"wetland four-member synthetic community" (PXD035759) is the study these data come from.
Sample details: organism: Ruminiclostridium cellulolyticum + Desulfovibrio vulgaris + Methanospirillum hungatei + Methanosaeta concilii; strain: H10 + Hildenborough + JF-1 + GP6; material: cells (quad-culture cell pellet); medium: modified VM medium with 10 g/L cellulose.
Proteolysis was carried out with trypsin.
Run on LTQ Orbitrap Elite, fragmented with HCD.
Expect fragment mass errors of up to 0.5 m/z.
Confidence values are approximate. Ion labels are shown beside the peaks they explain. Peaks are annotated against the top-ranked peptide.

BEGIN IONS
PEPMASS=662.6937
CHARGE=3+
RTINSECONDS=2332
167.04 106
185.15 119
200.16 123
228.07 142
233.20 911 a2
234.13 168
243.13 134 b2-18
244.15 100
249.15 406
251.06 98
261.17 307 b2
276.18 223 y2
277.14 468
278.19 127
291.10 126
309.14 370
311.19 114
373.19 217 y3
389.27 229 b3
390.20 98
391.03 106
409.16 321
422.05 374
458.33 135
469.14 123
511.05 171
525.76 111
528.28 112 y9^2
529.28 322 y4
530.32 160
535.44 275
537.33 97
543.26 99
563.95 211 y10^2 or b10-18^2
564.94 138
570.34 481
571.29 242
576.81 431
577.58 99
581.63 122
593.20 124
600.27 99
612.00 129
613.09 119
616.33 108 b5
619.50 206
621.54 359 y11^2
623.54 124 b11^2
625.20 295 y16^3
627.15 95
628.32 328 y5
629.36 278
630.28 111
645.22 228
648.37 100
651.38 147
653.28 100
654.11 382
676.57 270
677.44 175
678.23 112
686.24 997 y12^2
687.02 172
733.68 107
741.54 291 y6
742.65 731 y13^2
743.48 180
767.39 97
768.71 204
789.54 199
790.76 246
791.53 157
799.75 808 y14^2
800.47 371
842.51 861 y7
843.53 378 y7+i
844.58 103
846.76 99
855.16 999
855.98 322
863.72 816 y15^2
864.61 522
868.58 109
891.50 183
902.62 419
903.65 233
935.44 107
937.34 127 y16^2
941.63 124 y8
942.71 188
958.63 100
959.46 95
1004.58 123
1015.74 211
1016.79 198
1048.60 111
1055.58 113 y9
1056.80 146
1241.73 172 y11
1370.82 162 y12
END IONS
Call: LFQNIEDANVTIVRPEK
How sure: 99%
Next best: none
Calculated mass: 1985.0582 Da
Mass error: +0.5 ppm
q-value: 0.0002
Protein: Flagellar M-ring protein FliF (Ccel_2051, B8I3Q4)
Position in protein: 143-159
Organism: Ruminiclostridium cellulolyticum